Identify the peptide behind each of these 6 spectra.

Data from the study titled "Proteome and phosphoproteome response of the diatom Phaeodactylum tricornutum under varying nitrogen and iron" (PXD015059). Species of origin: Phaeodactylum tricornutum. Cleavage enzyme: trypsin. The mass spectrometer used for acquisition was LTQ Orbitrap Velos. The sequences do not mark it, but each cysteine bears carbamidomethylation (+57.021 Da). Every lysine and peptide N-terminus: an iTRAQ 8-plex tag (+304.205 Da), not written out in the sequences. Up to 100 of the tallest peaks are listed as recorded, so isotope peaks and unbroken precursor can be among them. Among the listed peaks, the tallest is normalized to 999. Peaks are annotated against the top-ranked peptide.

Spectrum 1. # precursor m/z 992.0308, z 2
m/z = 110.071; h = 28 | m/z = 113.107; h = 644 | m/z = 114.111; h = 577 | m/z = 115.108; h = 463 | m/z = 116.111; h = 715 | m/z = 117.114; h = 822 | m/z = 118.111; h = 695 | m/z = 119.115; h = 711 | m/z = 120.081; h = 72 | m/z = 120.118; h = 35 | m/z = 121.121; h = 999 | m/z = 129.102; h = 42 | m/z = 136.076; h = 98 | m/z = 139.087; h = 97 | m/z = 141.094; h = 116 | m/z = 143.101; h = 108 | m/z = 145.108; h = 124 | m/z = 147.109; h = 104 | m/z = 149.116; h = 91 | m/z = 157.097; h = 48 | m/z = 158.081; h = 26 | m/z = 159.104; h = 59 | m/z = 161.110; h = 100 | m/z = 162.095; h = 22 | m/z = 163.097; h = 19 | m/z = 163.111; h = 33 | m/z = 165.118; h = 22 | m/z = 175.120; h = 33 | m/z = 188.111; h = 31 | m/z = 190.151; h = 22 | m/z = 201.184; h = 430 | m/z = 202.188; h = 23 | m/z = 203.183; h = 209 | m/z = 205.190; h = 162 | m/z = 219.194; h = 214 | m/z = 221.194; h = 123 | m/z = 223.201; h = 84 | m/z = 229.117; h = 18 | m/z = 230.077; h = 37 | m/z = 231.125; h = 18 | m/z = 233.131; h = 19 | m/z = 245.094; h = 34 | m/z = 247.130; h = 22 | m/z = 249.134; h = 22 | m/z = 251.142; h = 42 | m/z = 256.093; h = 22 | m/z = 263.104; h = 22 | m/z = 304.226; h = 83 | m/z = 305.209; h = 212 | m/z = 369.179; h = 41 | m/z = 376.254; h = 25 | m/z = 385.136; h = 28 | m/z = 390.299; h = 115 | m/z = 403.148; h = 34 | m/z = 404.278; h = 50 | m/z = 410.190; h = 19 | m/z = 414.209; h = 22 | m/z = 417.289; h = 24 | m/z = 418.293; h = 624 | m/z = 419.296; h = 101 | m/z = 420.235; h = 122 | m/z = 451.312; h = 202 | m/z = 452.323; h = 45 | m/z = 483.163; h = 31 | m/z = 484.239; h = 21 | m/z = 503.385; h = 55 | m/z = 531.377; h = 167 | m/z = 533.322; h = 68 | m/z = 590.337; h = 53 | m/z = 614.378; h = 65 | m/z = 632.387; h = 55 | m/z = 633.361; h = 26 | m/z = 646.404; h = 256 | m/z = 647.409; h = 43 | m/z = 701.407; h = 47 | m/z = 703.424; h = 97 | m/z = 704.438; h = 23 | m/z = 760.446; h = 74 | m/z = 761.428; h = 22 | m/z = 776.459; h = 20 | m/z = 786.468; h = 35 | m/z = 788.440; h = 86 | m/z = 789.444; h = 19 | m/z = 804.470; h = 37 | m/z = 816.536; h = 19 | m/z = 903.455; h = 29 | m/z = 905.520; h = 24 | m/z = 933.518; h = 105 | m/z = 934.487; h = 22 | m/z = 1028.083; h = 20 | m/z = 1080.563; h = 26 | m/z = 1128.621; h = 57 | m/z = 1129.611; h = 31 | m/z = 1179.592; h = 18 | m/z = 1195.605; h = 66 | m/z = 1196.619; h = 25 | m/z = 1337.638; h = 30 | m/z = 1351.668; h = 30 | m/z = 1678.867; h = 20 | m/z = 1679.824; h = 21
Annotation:
y1 451.312
y2 614.378
y3 701.407
y4 788.440
y5 903.455
y7 1179.592
y9 1337.638
b1 418.293
b2 531.377
b3 646.404
b4 703.424
b5 804.470
b6 933.518
b7 1080.563
b8 1195.605
b5-H2O 786.468
b10-H2O 1351.668
a1 390.299
a2 503.385
a6 905.520
Imm-Y 136.076
tag ion 305.209
reporter ion 113.107
reporter ion 114.111
reporter ion 115.108
reporter ion 116.111
reporter ion 117.114
reporter ion 118.111
reporter ion 119.115
reporter ion 120.118
reporter ion 121.121
b1 isotope 419.296
b3 isotope 647.409
y4 isotope 789.444
Candidate peptides:
- LIDGTEFDSSYK [99%]
Molecular formula: C75[13C]14H139N19[15N]2O29
Organism: Phaeodactylum tricornutum
Observed mass: 1982.047 Da

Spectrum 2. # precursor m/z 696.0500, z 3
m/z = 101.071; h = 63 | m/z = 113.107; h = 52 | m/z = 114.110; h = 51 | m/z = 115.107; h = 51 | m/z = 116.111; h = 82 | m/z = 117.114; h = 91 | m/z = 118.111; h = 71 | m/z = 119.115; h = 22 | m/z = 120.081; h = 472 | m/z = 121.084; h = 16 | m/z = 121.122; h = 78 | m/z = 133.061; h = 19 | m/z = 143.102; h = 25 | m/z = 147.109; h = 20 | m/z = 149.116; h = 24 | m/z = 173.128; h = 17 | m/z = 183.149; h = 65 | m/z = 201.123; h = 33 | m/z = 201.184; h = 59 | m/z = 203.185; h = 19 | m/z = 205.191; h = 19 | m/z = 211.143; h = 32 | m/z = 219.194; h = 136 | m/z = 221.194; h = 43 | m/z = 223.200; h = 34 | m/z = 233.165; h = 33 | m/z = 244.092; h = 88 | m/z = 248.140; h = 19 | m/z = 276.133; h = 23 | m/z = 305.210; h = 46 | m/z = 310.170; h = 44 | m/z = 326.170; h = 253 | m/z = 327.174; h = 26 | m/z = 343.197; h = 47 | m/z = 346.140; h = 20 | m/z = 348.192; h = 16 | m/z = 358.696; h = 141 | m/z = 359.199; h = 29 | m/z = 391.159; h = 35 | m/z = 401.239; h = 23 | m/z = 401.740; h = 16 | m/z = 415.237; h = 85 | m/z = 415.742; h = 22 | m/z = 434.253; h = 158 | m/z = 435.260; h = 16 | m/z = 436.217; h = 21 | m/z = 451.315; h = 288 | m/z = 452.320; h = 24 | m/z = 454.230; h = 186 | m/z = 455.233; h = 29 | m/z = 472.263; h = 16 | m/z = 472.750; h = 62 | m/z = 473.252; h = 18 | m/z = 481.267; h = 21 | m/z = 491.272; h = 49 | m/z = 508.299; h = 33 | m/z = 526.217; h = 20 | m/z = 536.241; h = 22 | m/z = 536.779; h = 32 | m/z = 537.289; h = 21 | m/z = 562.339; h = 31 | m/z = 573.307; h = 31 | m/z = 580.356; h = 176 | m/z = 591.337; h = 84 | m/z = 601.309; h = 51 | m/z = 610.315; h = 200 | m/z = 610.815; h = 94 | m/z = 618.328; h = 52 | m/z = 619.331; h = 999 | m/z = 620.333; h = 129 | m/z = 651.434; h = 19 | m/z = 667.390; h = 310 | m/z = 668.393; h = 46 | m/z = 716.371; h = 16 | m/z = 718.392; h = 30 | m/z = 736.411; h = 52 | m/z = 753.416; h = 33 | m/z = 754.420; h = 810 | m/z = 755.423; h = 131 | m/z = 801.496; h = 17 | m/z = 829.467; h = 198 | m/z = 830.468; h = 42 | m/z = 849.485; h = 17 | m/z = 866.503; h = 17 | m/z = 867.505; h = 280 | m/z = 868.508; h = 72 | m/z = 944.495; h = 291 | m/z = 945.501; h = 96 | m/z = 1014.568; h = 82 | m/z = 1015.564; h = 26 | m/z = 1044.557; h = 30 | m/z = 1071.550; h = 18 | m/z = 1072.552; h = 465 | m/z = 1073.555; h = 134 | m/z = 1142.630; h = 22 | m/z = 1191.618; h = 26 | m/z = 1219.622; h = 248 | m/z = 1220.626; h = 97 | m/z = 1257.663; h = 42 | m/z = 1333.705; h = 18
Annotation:
y1 451.315
y2 580.356
y3 667.390
y4 754.420
y5 867.505
y6 1014.568
y7 1142.630
y8 1257.663
b1 434.253
b2 491.272
b3 619.331
b5 829.467
b6 944.495
b7 1072.552
b8 1219.622
y4-H2O 736.411
a3 591.337
a7 1044.557
a8 1191.618
internal-IS-CO 173.128
internal-PL-CO 183.149
internal-IS 201.123
internal-PL 211.143
internal-DQ 244.092
internal-QF-CO 248.140
internal-QF 276.133
internal-PLD 326.170
internal-FIS 348.192
internal-DQF 391.159
internal-QPLD 454.230
Imm-Q 101.071
tag ion 305.210
reporter ion 113.107
reporter ion 114.110
reporter ion 115.107
reporter ion 116.111
reporter ion 117.114
reporter ion 118.111
reporter ion 119.115
reporter ion 121.122
internal-PLD isotope 327.174
b1 isotope 435.260
y1 isotope 452.320
internal-QPLD isotope 455.233
b3 isotope 620.333
y3 isotope 668.393
y4 isotope 755.423
b5 isotope 830.468
y5 isotope 868.508
b6 isotope 945.501
y6 isotope 1015.564
b7 isotope 1073.555
b8 isotope 1220.626
Candidate peptides:
- EGQPLDQFISSEK [99%]
Molecular formula: C78[13C]14H148N22[15N]2O30
Organism: Phaeodactylum tricornutum
Observed mass: 2085.128 Da

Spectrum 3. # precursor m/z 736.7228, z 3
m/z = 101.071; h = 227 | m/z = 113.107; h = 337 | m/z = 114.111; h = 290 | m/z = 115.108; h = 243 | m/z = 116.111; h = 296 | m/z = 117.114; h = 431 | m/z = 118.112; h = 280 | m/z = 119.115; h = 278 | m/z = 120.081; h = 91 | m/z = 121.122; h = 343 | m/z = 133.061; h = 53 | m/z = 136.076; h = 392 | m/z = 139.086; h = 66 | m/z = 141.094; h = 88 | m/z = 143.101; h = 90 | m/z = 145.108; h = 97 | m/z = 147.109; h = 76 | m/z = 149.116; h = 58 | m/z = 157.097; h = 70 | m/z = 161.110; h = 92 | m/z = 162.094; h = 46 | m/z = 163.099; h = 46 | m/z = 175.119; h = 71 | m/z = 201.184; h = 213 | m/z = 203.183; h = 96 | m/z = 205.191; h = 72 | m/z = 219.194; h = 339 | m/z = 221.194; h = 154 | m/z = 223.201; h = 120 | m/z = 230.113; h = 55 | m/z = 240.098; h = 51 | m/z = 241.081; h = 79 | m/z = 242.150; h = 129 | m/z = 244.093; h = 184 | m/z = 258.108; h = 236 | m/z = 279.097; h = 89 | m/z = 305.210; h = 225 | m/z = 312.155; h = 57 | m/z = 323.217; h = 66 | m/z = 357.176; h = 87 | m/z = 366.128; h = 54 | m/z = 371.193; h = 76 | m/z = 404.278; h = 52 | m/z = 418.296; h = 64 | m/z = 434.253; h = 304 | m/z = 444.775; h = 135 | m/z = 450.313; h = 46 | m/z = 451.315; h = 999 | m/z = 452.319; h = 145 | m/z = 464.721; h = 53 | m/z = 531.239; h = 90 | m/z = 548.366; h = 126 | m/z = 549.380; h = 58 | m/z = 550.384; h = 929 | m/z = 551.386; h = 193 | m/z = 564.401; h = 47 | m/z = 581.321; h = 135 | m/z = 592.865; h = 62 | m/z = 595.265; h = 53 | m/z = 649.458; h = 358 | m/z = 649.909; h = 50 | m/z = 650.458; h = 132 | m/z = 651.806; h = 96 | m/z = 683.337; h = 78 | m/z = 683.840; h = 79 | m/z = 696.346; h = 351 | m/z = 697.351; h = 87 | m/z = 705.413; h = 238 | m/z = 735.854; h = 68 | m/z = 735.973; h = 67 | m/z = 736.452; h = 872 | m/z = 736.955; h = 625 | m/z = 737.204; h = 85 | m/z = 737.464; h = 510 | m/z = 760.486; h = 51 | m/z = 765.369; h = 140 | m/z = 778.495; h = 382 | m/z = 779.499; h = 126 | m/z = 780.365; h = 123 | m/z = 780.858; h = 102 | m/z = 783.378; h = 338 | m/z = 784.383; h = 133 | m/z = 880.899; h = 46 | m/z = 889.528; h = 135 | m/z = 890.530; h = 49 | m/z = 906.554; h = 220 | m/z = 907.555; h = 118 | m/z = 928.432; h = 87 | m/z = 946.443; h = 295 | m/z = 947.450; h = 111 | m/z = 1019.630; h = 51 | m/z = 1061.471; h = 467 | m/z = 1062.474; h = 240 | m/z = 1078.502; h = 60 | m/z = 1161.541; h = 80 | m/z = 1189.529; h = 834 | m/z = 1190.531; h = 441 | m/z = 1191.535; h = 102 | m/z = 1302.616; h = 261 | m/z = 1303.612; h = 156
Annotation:
y1 451.315
y2 550.384
y3 649.458
y4 778.495
y5 906.554
y6 1019.630
b1 434.253
b2 581.321
b3 696.346
b4 783.378
b5 946.443
b6 1061.471
b7 1189.529
b8 1302.616
y4-H2O 760.486
y5-NH3 889.528
y5-H2O^2 444.775
b4-H2O 765.369
b5-H2O 928.432
internal-QE-CO 230.113
internal-QE-H2O 240.098
internal-QL 242.150
internal-DQ 244.093
internal-QE 258.108
internal-YD 279.097
internal-DQL 357.176
internal-DSY 366.128
internal-LQE 371.193
Imm-Q 101.071
Imm-Y 136.076
tag ion 305.210
reporter ion 113.107
reporter ion 114.111
reporter ion 115.108
reporter ion 116.111
reporter ion 117.114
reporter ion 118.112
reporter ion 119.115
reporter ion 121.122
y1 isotope 452.319
y2 isotope 551.386
y3 isotope 650.458
b3 isotope 697.351
y4 isotope 779.499
b4 isotope 784.383
y5-NH3 isotope 890.530
y5 isotope 907.555
b5 isotope 947.450
b6 isotope 1062.474
b7 isotope 1190.531
b7 2nd isotope 1191.535
b8 isotope 1303.612
Candidate peptides:
- EFDSYDQLQEVVK [99%]
Molecular formula: C85[13C]14H154N22[15N]2O32
Organism: Phaeodactylum tricornutum
Observed mass: 2207.147 Da

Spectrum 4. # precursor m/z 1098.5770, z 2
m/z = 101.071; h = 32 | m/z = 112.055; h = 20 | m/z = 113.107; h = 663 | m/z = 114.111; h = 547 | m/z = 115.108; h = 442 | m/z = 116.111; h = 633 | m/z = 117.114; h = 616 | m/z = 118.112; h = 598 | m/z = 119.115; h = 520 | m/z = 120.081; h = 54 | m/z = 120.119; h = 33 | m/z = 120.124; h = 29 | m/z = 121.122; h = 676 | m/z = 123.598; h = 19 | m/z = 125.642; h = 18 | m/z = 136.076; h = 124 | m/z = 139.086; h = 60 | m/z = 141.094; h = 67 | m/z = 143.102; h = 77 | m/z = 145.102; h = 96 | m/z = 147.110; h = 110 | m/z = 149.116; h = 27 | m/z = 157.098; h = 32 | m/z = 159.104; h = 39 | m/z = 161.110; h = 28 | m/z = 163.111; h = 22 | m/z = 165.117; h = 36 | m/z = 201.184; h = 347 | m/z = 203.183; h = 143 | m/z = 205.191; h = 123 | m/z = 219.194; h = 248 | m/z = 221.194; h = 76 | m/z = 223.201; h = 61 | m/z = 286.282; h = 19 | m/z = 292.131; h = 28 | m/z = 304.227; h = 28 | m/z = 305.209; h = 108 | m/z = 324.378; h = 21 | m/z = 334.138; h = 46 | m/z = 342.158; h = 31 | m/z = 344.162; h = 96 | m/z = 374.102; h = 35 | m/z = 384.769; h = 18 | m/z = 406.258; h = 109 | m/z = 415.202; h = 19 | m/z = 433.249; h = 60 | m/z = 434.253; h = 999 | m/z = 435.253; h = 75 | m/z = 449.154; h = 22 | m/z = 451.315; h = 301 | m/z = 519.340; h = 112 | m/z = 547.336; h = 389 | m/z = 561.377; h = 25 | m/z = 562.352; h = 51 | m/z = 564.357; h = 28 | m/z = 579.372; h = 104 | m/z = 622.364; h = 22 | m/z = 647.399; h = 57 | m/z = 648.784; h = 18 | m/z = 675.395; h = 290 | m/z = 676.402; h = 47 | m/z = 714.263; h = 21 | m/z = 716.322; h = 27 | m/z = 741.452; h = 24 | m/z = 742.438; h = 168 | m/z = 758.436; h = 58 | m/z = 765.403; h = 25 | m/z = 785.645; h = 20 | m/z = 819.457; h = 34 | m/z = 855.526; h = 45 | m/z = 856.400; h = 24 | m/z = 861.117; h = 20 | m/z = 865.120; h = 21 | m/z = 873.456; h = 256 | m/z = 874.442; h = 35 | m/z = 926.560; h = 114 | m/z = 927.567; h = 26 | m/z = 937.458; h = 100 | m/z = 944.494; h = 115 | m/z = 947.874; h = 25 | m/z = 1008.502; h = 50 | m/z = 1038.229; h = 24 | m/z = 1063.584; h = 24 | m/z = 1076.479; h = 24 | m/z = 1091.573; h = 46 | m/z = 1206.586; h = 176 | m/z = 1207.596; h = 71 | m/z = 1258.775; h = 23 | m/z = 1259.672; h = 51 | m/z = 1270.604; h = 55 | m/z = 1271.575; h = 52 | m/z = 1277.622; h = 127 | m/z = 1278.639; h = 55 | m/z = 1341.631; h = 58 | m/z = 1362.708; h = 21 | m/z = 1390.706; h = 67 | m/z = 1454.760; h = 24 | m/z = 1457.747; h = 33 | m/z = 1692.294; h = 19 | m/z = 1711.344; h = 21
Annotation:
y1 451.315
y2 579.372
y3 742.438
y4 855.526
y5 926.560
y8 1259.672
b1 434.253
b2 547.336
b3 675.395
b5 937.458
b6 1008.502
b8 1270.604
b9 1341.631
y2-NH3 562.352
y10-CH4SO 1457.747
y12-NH3^2 873.456
b4-CH4SO 758.436
b6-CH4SO 944.494
b8-CH4SO 1206.586
b9-CH4SO 1277.622
b10-CH4SO 1390.706
a1 406.258
a2 519.340
a3 647.399
internal-YQ 292.131
internal-DAF 334.138
Imm-Q 101.071
Imm-Y 136.076
tag ion 305.209
reporter ion 113.107
reporter ion 114.111
reporter ion 115.108
reporter ion 116.111
reporter ion 117.114
reporter ion 118.112
reporter ion 119.115
reporter ion 120.119
reporter ion 121.122
b1 isotope 435.253
b3 isotope 676.402
y5 isotope 927.567
b8-CH4SO isotope 1207.596
Candidate peptides:
- EIQM[+15.9949]DAFDALYQK [99%]
Molecular formula: C84[13C]14H154N22[15N]2O30S
Observed mass: 2195.139 Da

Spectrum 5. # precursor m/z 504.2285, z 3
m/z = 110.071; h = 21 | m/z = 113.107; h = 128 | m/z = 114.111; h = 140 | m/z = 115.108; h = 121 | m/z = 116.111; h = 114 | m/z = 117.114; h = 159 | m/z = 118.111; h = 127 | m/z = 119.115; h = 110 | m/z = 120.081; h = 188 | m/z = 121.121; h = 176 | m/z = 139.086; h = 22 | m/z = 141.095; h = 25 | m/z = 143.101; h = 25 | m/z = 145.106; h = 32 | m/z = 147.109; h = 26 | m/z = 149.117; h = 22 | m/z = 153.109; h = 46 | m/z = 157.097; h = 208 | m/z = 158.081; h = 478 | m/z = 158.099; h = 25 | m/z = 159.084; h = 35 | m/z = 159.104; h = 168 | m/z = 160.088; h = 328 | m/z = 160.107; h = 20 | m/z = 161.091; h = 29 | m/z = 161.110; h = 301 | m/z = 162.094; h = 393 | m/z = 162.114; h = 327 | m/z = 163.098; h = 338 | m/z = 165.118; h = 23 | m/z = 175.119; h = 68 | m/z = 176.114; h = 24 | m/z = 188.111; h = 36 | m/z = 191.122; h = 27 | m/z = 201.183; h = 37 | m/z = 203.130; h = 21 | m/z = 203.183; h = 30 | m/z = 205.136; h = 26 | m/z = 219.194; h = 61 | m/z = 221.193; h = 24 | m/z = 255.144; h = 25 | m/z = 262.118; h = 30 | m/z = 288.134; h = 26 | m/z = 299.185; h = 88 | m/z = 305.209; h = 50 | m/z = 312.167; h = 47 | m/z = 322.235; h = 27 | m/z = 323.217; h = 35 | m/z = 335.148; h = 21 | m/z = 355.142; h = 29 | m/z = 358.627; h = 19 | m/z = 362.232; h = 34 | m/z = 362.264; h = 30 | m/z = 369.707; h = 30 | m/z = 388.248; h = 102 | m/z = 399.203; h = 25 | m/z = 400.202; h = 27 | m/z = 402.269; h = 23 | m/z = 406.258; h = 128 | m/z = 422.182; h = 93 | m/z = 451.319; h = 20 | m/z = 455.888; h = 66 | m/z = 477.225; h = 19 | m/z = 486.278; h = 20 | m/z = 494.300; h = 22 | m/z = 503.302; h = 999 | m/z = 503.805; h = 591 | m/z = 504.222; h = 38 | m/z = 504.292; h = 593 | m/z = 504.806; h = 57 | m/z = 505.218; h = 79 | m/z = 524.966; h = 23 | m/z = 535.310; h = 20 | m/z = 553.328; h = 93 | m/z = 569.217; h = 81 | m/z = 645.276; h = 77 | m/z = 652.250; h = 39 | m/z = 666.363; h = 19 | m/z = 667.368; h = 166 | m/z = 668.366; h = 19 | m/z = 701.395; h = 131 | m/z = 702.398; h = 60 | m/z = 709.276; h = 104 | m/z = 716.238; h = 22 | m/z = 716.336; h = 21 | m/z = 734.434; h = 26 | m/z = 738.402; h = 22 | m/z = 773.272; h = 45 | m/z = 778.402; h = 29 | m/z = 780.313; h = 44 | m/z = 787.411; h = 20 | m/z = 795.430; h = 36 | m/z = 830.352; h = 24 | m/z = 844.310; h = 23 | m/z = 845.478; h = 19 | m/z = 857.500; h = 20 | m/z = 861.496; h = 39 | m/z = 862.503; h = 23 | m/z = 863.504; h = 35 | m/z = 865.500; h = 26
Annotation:
y1 175.119
y2 335.148
y3 422.182
y4 569.217
y5^2 358.627
y6 773.272
y7 844.310
b1 406.258
b2 553.328
b3 667.368
b4 738.402
b5 795.430
y4-CH4SO 505.218
y5-CH4SO 652.250
y6-CH4SO 709.276
y7-CH4SO 780.313
b2-H2O 535.310
b5-NH3 778.402
reporter ion 113.107
reporter ion 114.111
reporter ion 115.108
reporter ion 116.111
reporter ion 117.114
reporter ion 118.111
reporter ion 119.115
reporter ion 121.121
b3 isotope 668.366
Candidate peptides:
- TFNAGM[+15.9949]M[+15.9949]SCR [99%]
Molecular formula: C53[13C]7H99N18[15N]O20S3
Organism: Phaeodactylum tricornutum
Observed mass: 1509.664 Da

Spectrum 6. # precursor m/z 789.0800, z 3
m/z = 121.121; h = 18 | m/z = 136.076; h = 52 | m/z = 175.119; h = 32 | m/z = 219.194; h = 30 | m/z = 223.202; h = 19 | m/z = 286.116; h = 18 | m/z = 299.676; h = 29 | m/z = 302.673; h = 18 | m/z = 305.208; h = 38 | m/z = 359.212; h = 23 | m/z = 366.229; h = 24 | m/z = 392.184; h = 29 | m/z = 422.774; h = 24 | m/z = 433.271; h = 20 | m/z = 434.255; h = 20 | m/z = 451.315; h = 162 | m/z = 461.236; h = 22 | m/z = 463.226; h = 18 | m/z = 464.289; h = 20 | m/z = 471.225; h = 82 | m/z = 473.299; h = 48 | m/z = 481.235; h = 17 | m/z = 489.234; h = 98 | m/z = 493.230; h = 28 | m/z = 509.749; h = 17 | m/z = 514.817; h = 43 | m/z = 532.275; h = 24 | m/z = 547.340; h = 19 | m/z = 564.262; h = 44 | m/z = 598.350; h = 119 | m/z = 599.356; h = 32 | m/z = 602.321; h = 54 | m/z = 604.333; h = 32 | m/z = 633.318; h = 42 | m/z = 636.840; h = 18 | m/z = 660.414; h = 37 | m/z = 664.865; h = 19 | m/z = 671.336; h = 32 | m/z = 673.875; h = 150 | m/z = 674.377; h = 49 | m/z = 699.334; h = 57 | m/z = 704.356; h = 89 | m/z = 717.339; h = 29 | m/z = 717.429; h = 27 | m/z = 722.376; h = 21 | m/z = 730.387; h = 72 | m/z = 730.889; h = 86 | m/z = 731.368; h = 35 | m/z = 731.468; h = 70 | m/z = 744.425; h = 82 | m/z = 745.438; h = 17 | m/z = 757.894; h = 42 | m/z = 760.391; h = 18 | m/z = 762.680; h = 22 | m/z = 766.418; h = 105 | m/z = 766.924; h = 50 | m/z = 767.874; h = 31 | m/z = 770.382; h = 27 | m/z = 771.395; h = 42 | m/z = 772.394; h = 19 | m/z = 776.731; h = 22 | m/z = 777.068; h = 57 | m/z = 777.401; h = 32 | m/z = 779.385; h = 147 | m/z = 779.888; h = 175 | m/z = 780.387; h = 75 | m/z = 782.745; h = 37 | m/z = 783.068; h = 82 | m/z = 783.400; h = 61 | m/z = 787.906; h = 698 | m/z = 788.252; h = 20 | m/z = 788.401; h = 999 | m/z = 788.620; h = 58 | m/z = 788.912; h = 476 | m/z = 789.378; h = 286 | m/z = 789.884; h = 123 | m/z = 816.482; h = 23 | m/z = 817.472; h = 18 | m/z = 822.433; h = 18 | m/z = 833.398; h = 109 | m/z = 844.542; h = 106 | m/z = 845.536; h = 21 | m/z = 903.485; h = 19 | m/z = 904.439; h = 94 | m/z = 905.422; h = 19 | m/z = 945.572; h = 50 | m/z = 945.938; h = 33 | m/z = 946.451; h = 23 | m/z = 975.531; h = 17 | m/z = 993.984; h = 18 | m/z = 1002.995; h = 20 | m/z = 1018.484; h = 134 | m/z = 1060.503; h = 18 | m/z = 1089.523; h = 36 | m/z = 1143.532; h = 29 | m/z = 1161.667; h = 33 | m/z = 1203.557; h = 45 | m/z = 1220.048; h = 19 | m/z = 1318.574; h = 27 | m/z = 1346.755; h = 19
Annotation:
y1 175.119
y4 532.275
y5 633.318
y6 704.356
y7 833.398
y8 904.439
y9 1018.484
y9^2 509.749
y10 1089.523
y11 1203.557
y12 1318.574
b1 434.255
b2 547.340
b3 660.414
b4 731.468
b5 844.542
b8 1161.667
b10 1346.755
p-H2O^3 782.745
p-NH3^3 783.068
reporter ion 121.121
p-NH3^3 isotope 783.400
Candidate peptides:
- ELLALTTDNANAEATEEVR selected as M+1 [90%]
Molecular formula: C92[13C]7H166N27[15N]O38
Observed mass: 2364.218 Da (M+1 peak)